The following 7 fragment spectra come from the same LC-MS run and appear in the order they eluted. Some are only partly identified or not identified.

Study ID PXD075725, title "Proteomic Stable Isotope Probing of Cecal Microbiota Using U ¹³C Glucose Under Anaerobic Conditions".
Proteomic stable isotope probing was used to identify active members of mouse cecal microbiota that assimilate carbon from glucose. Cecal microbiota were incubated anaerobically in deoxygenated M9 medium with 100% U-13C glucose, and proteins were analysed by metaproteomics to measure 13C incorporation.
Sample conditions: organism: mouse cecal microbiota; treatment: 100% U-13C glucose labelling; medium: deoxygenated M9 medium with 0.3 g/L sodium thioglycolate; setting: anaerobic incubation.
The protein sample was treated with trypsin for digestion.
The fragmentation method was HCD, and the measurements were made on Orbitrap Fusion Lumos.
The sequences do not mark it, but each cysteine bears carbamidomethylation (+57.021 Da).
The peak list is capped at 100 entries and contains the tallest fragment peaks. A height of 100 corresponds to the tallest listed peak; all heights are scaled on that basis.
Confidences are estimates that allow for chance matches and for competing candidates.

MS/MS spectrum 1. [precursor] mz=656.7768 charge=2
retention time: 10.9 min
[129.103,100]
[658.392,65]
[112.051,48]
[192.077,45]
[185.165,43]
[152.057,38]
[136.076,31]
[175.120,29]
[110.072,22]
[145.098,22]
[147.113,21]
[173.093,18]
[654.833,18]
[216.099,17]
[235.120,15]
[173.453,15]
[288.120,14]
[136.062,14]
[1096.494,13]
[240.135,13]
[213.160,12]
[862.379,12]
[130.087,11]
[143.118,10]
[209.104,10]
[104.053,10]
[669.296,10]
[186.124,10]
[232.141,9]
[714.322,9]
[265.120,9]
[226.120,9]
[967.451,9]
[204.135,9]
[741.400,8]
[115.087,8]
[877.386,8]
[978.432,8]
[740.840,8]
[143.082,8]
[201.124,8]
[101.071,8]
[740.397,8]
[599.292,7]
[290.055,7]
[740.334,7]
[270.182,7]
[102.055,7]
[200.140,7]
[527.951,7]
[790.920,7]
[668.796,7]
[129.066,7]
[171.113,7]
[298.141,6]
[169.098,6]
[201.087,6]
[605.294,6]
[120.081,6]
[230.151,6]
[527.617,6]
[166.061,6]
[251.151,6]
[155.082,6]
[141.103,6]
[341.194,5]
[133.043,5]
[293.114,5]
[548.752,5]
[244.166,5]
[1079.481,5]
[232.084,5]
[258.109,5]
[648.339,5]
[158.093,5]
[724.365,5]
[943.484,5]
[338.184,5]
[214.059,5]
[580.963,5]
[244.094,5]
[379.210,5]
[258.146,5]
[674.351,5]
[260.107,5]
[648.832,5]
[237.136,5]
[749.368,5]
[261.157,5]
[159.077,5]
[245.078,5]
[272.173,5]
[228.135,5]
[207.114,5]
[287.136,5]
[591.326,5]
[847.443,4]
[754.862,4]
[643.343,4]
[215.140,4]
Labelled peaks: none made
Best hit: no peptide assigned

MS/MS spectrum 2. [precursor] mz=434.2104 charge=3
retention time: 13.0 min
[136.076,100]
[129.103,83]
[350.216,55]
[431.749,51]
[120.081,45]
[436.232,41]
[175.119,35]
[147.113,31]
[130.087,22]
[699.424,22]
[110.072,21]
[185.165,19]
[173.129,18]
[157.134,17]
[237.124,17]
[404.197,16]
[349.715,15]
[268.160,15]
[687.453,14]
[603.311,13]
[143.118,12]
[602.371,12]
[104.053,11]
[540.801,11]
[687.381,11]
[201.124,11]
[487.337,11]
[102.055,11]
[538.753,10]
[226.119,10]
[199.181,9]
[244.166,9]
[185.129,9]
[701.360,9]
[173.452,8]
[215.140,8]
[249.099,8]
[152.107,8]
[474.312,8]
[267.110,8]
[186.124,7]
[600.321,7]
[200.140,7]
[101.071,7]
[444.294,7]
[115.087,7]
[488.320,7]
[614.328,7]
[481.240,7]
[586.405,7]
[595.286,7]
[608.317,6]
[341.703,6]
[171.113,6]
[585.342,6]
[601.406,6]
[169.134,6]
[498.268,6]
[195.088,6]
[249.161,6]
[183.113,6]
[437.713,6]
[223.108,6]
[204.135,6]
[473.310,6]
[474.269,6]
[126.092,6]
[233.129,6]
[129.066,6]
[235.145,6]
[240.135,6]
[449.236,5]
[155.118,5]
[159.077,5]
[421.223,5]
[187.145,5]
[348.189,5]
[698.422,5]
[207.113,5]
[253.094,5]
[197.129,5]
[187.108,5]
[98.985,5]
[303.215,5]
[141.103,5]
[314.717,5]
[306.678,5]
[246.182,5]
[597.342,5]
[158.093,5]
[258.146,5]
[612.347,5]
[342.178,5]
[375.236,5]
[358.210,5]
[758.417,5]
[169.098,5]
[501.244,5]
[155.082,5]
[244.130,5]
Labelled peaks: none made
Best hit: no peptide assigned

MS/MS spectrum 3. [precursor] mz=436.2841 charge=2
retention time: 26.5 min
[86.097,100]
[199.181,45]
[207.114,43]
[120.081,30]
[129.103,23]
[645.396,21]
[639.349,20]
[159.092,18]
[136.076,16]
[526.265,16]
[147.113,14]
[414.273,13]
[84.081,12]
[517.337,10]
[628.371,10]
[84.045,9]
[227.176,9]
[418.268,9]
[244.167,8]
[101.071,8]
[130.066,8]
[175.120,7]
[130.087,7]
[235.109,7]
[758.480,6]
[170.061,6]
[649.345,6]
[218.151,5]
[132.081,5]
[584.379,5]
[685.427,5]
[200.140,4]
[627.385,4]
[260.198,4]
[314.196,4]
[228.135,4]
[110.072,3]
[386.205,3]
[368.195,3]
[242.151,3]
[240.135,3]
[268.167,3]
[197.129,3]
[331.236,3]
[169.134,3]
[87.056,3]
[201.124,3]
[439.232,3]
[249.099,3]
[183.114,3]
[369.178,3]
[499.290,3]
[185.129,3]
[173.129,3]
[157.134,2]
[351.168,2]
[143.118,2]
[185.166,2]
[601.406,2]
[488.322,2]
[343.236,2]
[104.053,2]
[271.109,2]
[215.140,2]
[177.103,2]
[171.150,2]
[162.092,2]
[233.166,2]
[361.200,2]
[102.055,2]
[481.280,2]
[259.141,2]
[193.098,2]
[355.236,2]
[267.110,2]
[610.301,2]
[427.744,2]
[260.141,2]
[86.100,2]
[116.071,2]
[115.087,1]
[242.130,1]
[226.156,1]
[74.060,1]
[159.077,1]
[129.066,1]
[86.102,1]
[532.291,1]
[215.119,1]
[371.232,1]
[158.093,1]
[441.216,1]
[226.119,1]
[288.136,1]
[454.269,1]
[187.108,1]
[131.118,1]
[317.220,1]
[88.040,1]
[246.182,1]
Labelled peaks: 147.113 (y1), 260.198 (y2), 331.236 (y3), 418.268 (y4), 517.337 (y5), 645.396 (y6), 758.480 (y7), 227.176 (b2), 355.236 (b3), 129.103 (y1-H2O), 130.087 (y1-NH3), 201.124 (y4-NH3++), 627.385 (y6-H2O), 628.371 (y6-NH3), 314.196 (y6-H2O++), 371.232 (y7-NH3++), 199.181 (a2), 386.205 (int QVSA), 84.045 (immonium Q-NH3), 84.081 (immonium K-NH3), 86.097 (immonium L/I), 101.071 (immonium Q)
Best hit: LLQVSAIK - 98%
Share of listed intensity explained: 47%
Bonds covered: 7 of 7
Residues whose order the peaks leave open: none
Further peaks fit a co-eluting peptide: WTGIPVAK (2+, m/z 436.26): 218.151 (y2), 288.136 (b2), 317.220 (y3), 414.273 (y4), 584.379 (y6), 685.427 (y7)

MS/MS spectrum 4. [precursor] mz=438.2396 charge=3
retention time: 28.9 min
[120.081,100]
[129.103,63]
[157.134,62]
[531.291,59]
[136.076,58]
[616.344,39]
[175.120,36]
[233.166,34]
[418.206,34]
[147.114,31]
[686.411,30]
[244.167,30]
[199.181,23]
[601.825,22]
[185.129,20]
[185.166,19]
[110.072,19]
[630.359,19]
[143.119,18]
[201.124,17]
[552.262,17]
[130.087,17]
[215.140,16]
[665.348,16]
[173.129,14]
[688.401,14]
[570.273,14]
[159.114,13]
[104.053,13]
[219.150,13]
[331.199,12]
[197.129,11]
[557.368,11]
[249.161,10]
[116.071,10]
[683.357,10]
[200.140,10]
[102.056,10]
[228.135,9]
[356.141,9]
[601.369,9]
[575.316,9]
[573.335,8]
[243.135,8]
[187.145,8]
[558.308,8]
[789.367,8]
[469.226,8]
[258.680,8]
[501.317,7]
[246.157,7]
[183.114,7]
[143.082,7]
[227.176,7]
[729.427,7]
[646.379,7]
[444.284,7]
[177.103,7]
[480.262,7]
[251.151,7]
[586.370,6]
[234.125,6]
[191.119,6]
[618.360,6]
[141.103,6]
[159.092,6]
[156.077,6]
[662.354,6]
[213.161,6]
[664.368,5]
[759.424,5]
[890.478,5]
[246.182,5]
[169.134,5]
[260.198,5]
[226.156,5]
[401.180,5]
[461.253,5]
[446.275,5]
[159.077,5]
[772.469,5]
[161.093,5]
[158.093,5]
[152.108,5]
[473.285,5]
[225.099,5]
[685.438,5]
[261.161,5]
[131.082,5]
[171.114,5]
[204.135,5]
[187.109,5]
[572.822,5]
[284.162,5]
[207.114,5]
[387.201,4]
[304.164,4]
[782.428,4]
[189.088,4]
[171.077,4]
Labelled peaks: 175.120 (y1), 304.164 (y2), 418.206 (y3), 531.291 (y4), 630.359 (y5), 356.141 (b3), 469.226 (b4), 570.273 (b5), 683.357 (b6), 782.428 (b7), 158.093 (y1-NH3), 401.180 (y3-NH3), 552.262 (b5-H2O), 665.348 (b6-H2O), 102.056 (immonium E), 104.053 (immonium M), 110.072 (immonium H)
Best hit: MSHITIVLNER - 99%
Share of listed intensity explained: 21%
Bonds covered: 8 of 10
Residues whose order the peaks leave open: M1-H3

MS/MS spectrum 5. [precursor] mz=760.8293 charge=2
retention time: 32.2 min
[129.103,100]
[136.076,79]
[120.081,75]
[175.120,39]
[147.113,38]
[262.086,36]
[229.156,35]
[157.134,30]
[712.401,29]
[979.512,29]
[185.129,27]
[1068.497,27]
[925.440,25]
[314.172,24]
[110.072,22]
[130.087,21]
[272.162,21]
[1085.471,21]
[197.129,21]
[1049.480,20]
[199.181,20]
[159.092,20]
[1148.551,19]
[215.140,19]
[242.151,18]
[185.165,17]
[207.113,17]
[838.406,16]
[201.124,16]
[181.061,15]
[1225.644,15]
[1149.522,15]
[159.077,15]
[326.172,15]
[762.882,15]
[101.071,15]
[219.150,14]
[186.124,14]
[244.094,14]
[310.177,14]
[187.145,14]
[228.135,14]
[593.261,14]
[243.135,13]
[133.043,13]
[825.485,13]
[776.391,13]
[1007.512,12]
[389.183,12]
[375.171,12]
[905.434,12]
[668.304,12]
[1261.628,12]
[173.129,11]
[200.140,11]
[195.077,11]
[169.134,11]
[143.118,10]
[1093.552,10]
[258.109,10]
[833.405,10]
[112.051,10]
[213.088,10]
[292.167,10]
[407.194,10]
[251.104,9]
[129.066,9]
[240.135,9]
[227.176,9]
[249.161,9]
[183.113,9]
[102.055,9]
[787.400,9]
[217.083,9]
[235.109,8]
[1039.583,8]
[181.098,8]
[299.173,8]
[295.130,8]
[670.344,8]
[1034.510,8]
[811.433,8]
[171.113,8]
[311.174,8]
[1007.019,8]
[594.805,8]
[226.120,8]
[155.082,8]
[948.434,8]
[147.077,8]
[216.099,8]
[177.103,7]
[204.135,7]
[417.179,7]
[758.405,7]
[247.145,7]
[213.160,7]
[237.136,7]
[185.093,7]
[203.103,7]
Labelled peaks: none made
Best hit: no reliable match

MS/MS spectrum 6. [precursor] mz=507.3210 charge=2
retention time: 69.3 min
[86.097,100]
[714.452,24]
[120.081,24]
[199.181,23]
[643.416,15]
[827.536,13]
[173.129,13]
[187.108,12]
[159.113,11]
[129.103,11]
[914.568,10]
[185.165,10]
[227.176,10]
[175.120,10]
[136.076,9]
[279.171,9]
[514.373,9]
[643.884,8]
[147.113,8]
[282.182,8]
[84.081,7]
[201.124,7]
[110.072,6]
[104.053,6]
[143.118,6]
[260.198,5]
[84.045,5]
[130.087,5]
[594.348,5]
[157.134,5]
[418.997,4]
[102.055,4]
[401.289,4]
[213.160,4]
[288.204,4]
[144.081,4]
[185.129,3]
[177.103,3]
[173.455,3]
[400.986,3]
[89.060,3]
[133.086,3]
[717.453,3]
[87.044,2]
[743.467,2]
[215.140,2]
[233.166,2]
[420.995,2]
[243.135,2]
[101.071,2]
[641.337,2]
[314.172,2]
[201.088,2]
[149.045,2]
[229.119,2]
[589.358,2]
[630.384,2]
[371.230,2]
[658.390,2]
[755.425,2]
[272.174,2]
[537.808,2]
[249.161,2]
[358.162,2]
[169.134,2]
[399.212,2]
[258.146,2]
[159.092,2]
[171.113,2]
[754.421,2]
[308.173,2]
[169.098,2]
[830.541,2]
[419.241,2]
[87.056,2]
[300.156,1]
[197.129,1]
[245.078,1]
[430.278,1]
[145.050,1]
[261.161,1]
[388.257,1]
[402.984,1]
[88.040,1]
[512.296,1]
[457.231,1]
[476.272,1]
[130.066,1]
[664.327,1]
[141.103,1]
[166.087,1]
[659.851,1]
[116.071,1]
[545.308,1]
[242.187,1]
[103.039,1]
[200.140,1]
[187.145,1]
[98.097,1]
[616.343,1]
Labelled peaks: 175.120 (y1), 288.204 (y2), 401.289 (y3), 514.373 (y4), 643.416 (y5), 714.452 (y6), 827.536 (y7), 914.568 (y8), 187.108 (b2), 371.230 (b4), 169.098 (b2-H2O), 282.182 (b3-H2O), 159.113 (a2), 157.134 (int LA-CO), 173.129 (int SL-CO), 185.129 (int LA), 199.181 (int LL-CO), 201.088 (int AE), 201.124 (int SL), 215.140 (int EL-CO), 227.176 (int LL), 243.135 (int EL), 314.172 (int LAE), 84.045 (immonium E-H2O), 86.097 (immonium L/I), 102.055 (immonium E)
Best hit: VSLAELLIR - 99%
Share of listed intensity explained: 57%
Bonds covered: 8 of 8
Residues whose order the peaks leave open: none

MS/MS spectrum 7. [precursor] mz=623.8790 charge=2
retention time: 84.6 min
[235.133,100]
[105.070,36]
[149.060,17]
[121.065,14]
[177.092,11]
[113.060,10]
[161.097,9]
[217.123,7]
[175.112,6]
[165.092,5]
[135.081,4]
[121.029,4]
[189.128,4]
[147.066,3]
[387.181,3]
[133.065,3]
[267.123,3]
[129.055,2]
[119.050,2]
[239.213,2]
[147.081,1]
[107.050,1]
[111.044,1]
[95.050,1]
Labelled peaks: none made
Best hit: unassigned